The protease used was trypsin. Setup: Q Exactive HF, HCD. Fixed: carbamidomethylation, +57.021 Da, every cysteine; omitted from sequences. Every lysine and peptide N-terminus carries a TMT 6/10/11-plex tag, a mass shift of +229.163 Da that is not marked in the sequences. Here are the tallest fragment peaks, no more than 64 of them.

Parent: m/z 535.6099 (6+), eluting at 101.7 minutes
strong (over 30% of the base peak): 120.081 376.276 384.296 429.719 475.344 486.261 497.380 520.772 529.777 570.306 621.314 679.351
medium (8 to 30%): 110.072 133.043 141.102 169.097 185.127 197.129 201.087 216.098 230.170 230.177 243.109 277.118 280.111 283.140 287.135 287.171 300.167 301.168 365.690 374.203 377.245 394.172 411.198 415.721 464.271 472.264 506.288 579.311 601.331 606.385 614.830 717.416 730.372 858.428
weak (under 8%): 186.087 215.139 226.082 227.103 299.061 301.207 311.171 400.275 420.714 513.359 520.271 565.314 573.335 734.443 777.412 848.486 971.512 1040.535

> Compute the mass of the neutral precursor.
3207.616 Da. Working: subtract the proton mass 1.00728 from the m/z, then multiply by 6.

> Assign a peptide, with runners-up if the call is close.
- AYHEQLSVAEITNACFEPANQMVK: very strong

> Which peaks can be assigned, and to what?
y1 376.276; y2 475.344; y3 606.385; y4 734.443; y5 848.486; b1 301.207; b2 464.271; b3 601.331; b3 2+ 301.168; b4 730.372; b4 2+ 365.690; b5 858.428; b5 2+ 429.719; b6 971.512; b6 2+ 486.261; b7 2+ 529.777; b8 2+ 579.311; b9 2+ 614.830; b10 2+ 679.351; y4-NH3 717.416; b5-H2O 2+ 420.714; b7-H2O 1040.535; b7-H2O 2+ 520.772; b8-H2O 2+ 570.306; b12-H2O 2+ 777.412; a3 573.335; internal PA-CO 141.102; internal PA 169.097; internal NA 186.087; internal IT-H2O 197.129; internal AE 201.087; internal IT 215.139; internal TN 216.098; internal EP 227.103; internal NQ 243.109; internal FE 277.118; internal PAN 283.140; internal TNA 287.135; internal PANQ 411.198; immonium H 110.072; immonium F 120.081; immonium C(cam) 133.043; cleaved tag 230.170

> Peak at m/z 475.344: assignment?
The ion at m/z 475.344 is y2, corresponding to the last 2 residues (VK), charge 1+.

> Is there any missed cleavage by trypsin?
None were missed.